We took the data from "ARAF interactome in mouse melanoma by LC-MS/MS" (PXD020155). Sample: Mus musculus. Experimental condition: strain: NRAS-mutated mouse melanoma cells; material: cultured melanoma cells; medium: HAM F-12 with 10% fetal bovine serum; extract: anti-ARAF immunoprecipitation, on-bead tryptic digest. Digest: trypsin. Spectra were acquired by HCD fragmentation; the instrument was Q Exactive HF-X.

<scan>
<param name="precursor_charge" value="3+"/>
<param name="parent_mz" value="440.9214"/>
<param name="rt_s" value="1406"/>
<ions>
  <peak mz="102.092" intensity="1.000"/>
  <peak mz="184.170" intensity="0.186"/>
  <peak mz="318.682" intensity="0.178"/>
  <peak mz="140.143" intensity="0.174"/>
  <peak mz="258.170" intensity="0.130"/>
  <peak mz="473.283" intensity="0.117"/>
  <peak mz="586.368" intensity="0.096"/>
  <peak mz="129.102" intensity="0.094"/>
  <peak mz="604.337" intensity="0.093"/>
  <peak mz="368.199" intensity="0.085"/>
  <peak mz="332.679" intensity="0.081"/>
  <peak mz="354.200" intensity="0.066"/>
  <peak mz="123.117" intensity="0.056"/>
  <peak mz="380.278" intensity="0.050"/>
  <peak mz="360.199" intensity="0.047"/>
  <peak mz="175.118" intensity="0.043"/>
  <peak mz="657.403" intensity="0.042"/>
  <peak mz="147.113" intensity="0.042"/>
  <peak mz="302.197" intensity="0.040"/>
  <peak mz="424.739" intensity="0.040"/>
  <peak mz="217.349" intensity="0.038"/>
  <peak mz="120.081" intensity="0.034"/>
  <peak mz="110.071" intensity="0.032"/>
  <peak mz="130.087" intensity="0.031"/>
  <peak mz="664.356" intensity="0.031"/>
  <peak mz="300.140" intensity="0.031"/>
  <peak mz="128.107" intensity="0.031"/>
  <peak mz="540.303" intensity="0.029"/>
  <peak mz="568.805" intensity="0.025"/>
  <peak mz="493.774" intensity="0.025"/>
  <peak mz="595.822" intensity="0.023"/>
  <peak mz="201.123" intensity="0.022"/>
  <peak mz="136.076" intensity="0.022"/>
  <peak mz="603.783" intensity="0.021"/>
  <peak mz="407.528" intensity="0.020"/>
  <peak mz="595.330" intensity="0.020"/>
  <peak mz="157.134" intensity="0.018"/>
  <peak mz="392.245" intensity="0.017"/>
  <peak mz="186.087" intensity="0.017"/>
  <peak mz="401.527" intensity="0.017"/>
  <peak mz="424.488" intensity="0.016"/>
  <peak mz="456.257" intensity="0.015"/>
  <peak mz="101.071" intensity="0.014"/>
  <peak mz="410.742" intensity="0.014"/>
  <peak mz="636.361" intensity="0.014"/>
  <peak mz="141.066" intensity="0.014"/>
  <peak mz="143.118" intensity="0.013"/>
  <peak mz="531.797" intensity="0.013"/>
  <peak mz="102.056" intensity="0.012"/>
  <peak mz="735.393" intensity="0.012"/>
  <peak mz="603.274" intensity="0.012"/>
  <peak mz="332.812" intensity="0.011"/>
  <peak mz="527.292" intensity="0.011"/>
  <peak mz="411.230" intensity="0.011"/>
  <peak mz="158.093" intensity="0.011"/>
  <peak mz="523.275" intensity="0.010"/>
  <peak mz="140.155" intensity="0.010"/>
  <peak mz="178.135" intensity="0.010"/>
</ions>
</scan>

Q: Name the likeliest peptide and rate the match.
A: IQREHALLNAR
How sure: high

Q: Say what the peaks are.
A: 473.283 [y4] | 586.368 [y5] | 604.337 [y10++] | 368.199 [b6++] | 332.679 [b5++] | 360.199 [y3] | 175.118 [y1] | 657.403 [y6] | 424.739 [b7++] | 110.071 [imm(H)] | 664.356 [b5] | 540.303 [y9++] | 595.822 [y10-NH3++] | 595.330 [y10-H2O++] | 456.257 [y4-NH3] | 101.071 [imm(Q)] | 636.361 [a5] | 531.797 [y9-NH3++] | 102.056 [imm(E)] | 735.393 [b6] | 527.292 [b4] | 158.093 [y1-NH3]

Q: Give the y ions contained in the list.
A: y1, y3, y4, y5, y6, y9 and y10.

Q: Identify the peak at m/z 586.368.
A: m/z 586.368 is assigned as y5, that is, the last 5 residues (LLNAR), charge 1+.